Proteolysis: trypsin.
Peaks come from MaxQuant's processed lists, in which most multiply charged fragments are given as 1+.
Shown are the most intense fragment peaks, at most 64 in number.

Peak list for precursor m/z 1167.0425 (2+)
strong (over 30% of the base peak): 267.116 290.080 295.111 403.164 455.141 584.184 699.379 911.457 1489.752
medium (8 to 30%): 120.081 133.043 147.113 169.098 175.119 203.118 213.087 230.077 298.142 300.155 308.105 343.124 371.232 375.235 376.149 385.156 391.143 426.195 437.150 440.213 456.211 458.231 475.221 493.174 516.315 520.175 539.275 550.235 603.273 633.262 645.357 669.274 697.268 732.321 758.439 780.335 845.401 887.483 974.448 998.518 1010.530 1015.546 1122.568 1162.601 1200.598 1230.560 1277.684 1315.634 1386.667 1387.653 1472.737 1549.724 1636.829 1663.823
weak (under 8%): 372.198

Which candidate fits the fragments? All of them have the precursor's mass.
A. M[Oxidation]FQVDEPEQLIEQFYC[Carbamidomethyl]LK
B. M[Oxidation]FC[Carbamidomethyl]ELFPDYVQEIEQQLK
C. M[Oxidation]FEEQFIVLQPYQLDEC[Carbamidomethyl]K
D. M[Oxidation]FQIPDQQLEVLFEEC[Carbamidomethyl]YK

B
b and y ions matched in the spectrum: 2 for A, 13 for B, 2 for C and 2 for D.

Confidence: 99%
Fragment matches:
120.081 → imm. F
133.043 → imm. C(cam)
147.113 → y1
213.087 → PD internal
267.116 → a2
290.080 → C[Carbamidomethyl]E internal
295.111 → b2
308.105 → FC[Carbamidomethyl] internal
371.232 → y3-NH3
376.149 → PDY internal
385.156 → C[Carbamidomethyl]EL-H2O internal
391.143 → b3-CH4SO
403.164 → C[Carbamidomethyl]EL internal
437.150 → FC[Carbamidomethyl]E internal
455.141 → b3
475.221 → PDYV internal
516.315 → y4
550.235 → FC[Carbamidomethyl]EL internal
584.184 → b4
603.273 → PDYVQ internal
645.357 → y5
669.274 → a5
697.268 → b5
732.321 → PDYVQE internal
758.439 → y6
780.335 → b6-CH4SO
887.483 → y7
998.518 → y8-NH3
1015.546 → y8
1277.684 → y10
1472.737 → y12-NH3
1489.752 → y12
1636.829 → y13